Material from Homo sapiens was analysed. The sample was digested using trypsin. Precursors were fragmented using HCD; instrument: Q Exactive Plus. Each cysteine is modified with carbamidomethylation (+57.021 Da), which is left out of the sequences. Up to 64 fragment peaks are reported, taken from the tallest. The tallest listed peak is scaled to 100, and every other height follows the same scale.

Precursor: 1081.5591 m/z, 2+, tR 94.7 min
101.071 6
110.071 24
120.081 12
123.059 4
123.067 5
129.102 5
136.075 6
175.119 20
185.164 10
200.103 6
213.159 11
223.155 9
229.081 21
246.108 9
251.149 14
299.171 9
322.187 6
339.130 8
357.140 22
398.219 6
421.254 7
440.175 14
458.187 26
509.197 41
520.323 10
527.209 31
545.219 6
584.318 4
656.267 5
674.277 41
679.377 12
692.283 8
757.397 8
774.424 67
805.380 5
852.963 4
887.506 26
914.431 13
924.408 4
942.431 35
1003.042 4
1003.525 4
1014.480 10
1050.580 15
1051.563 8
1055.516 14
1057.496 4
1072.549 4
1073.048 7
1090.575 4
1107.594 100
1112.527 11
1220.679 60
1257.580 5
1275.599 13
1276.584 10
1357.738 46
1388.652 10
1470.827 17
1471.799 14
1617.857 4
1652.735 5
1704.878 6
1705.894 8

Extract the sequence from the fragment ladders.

From precursor m/z 1081.5591 and charge 2+, the neutral mass comes to 2161.104 Da.

y series, C-terminal residue first, counted from water plus a proton (19.018):
y1 175.119: +156.101 = R
y2 322.187: +147.068 = F
y 774.424: +452.237 = a stretch of undetermined residues
y 887.506: +113.082 = L/I
y 1050.580: +163.074 = Y
y 1107.594: +57.014 = G
y 1220.679: +113.085 = L/I
y 1357.738: +137.059 = H
y 1470.827: +113.089 = L/I
Last y ion to whole peptide (MH+): 691.28 = a stretch of undetermined residues

b ions in order from the N-terminus, measured from a proton (1.007):
b2 229.081: +228.074 = perhaps M + P, or N + N (order unknown)
b3 357.140: +128.059 = Q
b4 458.187: +101.047 = T
b5 545.219: +87.032 = S
b6 692.283: +147.064 = F
b7 805.380: +113.097 = L/I
b8 942.431: +137.051 = H
b9 1055.516: +113.085 = L/I
b10 1112.527: +57.011 = G
b11 1275.599: +163.072 = Y

That gives [228.074 Da]QTSFLHLGYL[452.237 Da]FR; these steps do not settle the rest. Read L as L or I.

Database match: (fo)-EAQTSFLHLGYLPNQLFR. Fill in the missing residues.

228.074: (fo)-EA, 228.075 by calculation
452.237: PNQL, 452.238 by calculation
The peptide's calculated mass is 2161.096 Da.

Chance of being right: 0.90
Marked peaks:
y9: 1107.59
y6: 774.42
y10: 1220.68
y11: 1357.74
b6-H2O: 674.28
b8: 942.43
b5-H2O: 527.21
y7: 887.51
b4: 458.19
Imm-H: 110.07
b3: 357.14
b2: 229.08
y1: 175.12
y12: 1470.83
y8: 1050.58
internal LH: 251.15
b9: 1055.52
b4-H2O: 440.18
b11: 1275.60
a8: 914.43
y11^2: 679.38
Imm-F: 120.08
b10: 1112.53
internal LH-CO: 223.16
y6-NH3: 757.40
b3-H2O: 339.13
b6: 692.28
p-NH3^2: 1073.05
internal LHLG: 421.25
b5: 545.22
y2: 322.19
internal FLH: 398.22
internal AQ: 200.10
Imm-Q: 101.07
Imm-Y: 136.08
b11-H2O: 1257.58
b7: 805.38
y14^2: 852.96
y9-NH3: 1090.58
p-H2O^2: 1072.55
y17^2: 1003.04